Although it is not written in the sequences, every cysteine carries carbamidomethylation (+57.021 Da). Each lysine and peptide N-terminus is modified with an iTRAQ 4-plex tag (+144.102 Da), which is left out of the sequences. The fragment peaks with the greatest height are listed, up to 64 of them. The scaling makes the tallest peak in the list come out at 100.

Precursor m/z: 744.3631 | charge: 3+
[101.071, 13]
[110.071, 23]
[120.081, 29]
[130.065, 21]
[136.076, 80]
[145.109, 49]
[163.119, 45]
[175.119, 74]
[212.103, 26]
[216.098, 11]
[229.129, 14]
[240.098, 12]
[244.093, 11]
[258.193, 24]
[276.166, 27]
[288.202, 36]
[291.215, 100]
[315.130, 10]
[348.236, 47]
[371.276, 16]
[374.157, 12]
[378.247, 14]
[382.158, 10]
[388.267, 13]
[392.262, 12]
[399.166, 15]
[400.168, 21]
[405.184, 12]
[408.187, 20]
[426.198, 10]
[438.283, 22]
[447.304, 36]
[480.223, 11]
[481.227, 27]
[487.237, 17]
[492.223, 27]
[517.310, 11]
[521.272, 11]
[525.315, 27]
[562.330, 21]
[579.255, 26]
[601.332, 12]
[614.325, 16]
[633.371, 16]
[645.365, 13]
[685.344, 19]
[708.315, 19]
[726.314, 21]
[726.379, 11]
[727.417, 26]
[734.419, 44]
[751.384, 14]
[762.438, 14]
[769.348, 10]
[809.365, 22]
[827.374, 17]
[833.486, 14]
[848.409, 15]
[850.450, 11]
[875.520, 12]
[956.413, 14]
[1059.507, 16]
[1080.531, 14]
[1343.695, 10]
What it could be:
1. MTDSFTEQADQVTADVGK, near certain
PTMs: only the fixed ones
Formula: C88[13C]6H151N23[15N]2O35S
Backbone bonds with an ion: 11 of 17
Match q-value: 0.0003
From protein: Dihydropteridine reductase (Qdpr, Q8BVI4)
Position in protein: 53-70
Taxon: Mus musculus
Explained peaks: 101.07 immonium Q; 120.08 immonium F; 145.11 cleaved tag; 291.22 y1; 315.13 int(QAD); 348.24 y2; 447.30 y3; 492.22 b3; 562.33 y4; 579.26 b4; 633.37 y5; 708.32 b5-H2O; 734.42 y6; 809.37 b6-H2O; 827.37 b6; 833.49 y7; 956.41 b7

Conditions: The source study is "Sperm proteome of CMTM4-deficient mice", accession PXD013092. organism=Mus musculus. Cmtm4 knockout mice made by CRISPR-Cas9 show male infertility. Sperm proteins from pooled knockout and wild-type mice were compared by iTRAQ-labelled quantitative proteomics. Sample details: material: sperm; itraq mix: Cmtm4 knockout and wild type. Proteolytic enzyme: trypsin. MS instrument: Q Exactive.